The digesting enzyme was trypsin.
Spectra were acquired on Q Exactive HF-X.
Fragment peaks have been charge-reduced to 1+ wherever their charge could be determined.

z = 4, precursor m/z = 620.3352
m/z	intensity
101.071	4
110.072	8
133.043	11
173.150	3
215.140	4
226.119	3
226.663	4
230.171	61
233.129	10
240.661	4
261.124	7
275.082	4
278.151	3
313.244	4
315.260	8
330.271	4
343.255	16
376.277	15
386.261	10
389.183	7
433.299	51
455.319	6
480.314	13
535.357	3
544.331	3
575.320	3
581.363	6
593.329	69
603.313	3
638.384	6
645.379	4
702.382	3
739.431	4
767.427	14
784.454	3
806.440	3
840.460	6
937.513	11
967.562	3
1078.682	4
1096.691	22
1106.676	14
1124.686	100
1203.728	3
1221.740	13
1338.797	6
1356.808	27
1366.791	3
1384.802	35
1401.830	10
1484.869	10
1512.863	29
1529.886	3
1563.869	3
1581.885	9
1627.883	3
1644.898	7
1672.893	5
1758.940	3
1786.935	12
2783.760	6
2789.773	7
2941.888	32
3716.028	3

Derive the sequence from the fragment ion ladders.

Precursor m/z = 620.3352, charge = 4+, neutral mass = 2477.312 Da.

The y ladder begins at 19.018 (water plus a proton) and is read from the C-terminus:
y1 376.277: +357.259 = K(+229.16)
y2 433.299: +57.022 = G
y3 593.329: +160.030 = C(+57.02)
y5 806.440: +213.111 = a gap (could be G + R, or N + V, in either order)
Remainder from the last y ion to MH+: 1671.88 = unidentified residues

From a start of one proton (1.007), the b ions read from the N-terminal end:
b1 343.255: +342.248 = L/I with the terminal +229.16
b2 480.314: +137.059 = H
b3 581.363: +101.049 = T
b4 638.384: +57.021 = G
b5 767.427: +129.043 = E
b6 1124.686: +357.259 = K(+229.16)
b7 1221.740: +97.054 = P
b8 1384.802: +163.062 = Y
b9 1512.863: +128.061 = Q
b10 1672.893: +160.030 = C(+57.02)
b11 1786.935: +114.042 = N

b 1786.935 plus y 593.329 differs from the neutral mass plus two protons by 99.06 = V

[TMT6plex]-IHTGEK[TMT6plex]PYQC[Carbamidomethyl]NVC[Carbamidomethyl]GK[TMT6plex], calculated mass 2477.313 Da, is the peptide that was matched. Telling L from I takes more than these masses.

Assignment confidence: 99%
Fragment ions: y1 = 376.277 | y2 = 433.299 | y3 = 593.329 | y5 = 806.440 | b1 = 343.255 | b2 = 480.314 | b2^2 = 240.661 | b3 = 581.363 | b4 = 638.384 | b5 = 767.427 | b6 = 1124.686 | b7 = 1221.740 | b8 = 1384.802 | b9 = 1512.863 | b10 = 1672.893 | b11 = 1786.935 | y3-H2O = 575.320 | b6-H2O = 1106.676 | b7-H2O = 1203.728 | b8-H2O = 1366.791 | a1 = 315.260 | a5 = 739.431 | a6 = 1096.691 | a8 = 1356.808 | a9 = 1484.869 | a10 = 1644.898 | a11 = 1758.940 | internal PY-CO = 233.129 | internal PY = 261.124 | internal C[Carbamidomethyl]N = 275.082 | internal PYQ = 389.183 | internal K[TMT6plex]P = 455.319 | internal GEK[TMT6plex] = 544.331 | internal TGEK[TMT6plex] = 645.379 | immonium Q = 101.071 | immonium H = 110.072 | immonium C(cam) = 133.043 | tag ion = 230.171